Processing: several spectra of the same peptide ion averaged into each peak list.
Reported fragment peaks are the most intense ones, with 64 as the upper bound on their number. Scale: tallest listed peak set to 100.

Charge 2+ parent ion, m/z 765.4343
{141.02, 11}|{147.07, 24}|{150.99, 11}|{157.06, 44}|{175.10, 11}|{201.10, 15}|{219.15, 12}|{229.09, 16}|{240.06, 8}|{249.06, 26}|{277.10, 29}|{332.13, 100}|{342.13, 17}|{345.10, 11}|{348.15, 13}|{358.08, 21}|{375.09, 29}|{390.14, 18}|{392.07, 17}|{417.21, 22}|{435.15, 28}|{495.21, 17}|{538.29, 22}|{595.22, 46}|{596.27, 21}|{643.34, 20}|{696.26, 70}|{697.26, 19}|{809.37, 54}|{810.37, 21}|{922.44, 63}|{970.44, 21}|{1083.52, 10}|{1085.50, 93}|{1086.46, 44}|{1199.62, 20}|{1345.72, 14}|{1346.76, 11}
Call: LAFLYLITGYLDK
Reliability: confident, 99%
PTMs: none
Theoretical neutral mass: 1528.8541 Da
Share of listed intensity explained: 68%
Identified fragments: 147.07 (y1), 157.06 (a2), 332.13 (b3), 358.08 (y3-NH3), 375.09 (y3), 417.21 (a4), 538.29 (y4), 595.22 (y5), 596.27 (y5 isotope), 696.26 (y6), 697.26 (y6 isotope), 809.37 (y7), 810.37 (y7 isotope), 922.44 (y8), 1085.50 (y9), 1086.46 (y9 isotope), 1345.72 (y11), 1346.76 (y11 isotope)

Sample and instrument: The sample material stems from Zea mays. How were the ions fragmented? By HCD. MS2 resolution: low (0.5 m/z tolerance).